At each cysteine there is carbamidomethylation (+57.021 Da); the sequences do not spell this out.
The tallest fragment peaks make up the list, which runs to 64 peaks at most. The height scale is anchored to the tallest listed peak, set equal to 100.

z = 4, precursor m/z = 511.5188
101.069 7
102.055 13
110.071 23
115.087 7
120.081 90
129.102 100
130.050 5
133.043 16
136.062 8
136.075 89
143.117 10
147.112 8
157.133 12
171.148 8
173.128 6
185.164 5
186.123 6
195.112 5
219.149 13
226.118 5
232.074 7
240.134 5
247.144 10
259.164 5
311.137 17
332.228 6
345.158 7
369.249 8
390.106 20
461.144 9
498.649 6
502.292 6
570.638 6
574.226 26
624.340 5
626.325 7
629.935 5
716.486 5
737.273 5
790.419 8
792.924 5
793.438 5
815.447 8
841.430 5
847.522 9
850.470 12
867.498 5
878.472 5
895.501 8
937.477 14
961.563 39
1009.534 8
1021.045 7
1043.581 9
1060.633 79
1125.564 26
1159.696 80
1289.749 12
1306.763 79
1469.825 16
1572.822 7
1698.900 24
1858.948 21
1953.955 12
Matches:
1. IACNDYFVVNMKQKGKK	0.99
PTMs: only the fixed ones
Calculated mass: 2042.0441 Da
Precursor error: +1.0 ppm
Explained intensity: 73%
Bonds covered: 12 of 16
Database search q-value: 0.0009
Source protein: Protein S100-A10 (S100a10, P08207)
Position in protein: 81-97
Order not fixed by the main ion series: I1-A2, K12-K14, G15-K16
Annotated peaks: y1-H2O+ (129.102) | immonium F (120.081) | immonium Y (136.075) | y10+ (1159.696) | y9+ (1060.633) | y11+ (1306.763) | y8+ (961.563) | b5+ (574.226) | y14+ (1698.900) | y15+ (1858.948) | CND internal (390.106) | YF internal (311.137) | y12+ (1469.825) | immonium C(cam) (133.043) | FV-CO internal (219.149) | a2+ (157.133) | y11-NH3+ (1289.749) | FV internal (247.144) | y7+ (847.522) | ACND internal (461.144) | y1+ (147.112) | AC internal (232.074) | b3+ (345.158) | KG internal (186.123) | y3+ (332.228) | y6+ (716.486) | y14-NH3++ (841.430) | y13++ (792.924)

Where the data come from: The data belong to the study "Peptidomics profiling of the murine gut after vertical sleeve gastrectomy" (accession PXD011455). Species of origin: Mus musculus. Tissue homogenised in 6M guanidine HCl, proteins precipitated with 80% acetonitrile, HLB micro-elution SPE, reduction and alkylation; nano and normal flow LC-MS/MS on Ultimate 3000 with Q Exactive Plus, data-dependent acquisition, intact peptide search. Conditions of this sample: extract: 80% acetonitrile supernatant, HLB solid phase extraction, reduced and alkylated peptides. Was there a digestion step? No, the peptides were measured without protease treatment.